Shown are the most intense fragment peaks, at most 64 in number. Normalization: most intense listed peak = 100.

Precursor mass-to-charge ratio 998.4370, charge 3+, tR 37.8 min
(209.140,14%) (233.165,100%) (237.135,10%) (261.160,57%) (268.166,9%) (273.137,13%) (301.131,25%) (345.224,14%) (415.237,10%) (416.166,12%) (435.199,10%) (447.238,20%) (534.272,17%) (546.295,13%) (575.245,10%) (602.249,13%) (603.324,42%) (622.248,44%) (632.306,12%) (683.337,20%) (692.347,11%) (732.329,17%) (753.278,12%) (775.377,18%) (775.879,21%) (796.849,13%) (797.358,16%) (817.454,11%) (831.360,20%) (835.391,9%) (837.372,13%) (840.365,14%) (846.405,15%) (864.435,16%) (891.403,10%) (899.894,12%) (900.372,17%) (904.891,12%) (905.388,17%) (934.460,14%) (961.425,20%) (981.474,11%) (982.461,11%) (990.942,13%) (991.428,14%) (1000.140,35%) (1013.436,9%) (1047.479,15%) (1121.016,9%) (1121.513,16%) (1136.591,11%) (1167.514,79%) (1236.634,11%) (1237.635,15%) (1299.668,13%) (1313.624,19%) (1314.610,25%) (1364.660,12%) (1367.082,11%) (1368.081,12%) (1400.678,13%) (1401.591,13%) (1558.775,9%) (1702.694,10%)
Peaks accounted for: 233.165: a2, 261.160: b2, 268.166: int. PGL, 273.137: int. HY-CO, 301.131: int. HY, 415.237: int. FPGL, 575.245: y10-H2O++, 603.324: b5, 622.248: y5, 683.337: int. PGLFMH, 732.329: b13++, 753.278: y6, 796.849: b14++, 831.360: b15-H2O++, 840.365: b15++, 900.372: y7, 904.891: b16-H2O++, 905.388: b16-NH3++, 934.460: b8, 990.942: b18++, 1013.436: y8, 1047.479: b19++, 1121.016: b20++, 1121.513: b20++ M+1, 1167.514: y10, 1367.082: y24++, 1401.591: y12, 1702.694: y15
Call: FIVNEGHHYGHGDESFPGLFMHYDTS (probable, 90%)
PTMs: none
Elemental formula: C136H181N35O41S
Mass error: +0.6 ppm
Matched intensity: 55%
Bonds covered: 12 of 25
Protein match: Larval serum protein 2 (Lsp2, Q24388)
Position in protein: 378-403
Observed mass: 2992.289 Da
Cleavage: one end was not made by the enzyme
Order not fixed by the main ion series: F1-I2, V3-E5, G6-H8, Y9-H11, G12-D13, P17-G18, H22-S26

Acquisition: Sample from Drosophila melanogaster. Recorded for this sample: material: larval hemolymph; genotype: fat body Mgat2-V5-TurboID (Golgi-targeted); treatment: wing disc ablation. Digestion of the proteins employed trypsin. These are HCD spectra acquired on Q Exactive.